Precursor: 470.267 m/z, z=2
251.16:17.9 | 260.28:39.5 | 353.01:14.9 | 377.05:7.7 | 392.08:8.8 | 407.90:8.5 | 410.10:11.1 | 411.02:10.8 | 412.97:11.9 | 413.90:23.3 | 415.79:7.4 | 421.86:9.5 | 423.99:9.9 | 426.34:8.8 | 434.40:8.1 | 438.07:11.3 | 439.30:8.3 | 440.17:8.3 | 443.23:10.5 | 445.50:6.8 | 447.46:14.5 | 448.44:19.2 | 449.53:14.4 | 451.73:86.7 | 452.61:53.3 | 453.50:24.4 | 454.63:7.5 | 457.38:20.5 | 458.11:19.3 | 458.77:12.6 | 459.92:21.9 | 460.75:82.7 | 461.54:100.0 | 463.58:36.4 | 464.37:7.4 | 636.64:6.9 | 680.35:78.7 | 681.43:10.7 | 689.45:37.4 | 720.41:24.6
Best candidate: IHNSLDIK (prob. 90%)
Modifications: none | Elemental formula: C41H70N12O13 | Calculated mass: 938.5185 Da | Share of listed intensity explained: 33% | Observed mass: 938.519 Da | Residues whose order the peaks leave open: N3-D6, I7-K8
Peak annotations: 251.16 = b2, 260.28 = y2, 413.90 = y7^2, 461.54 = p-H2O^2, 680.35 = b6, 681.43 = b6+i, 689.45 = y6

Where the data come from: Species in the dataset: Bathymodiolus thermophilus and Bathymodiolus azoricus. Protease: trypsin. Low-resolution MS/MS; allow 0.5 m/z on fragment masses.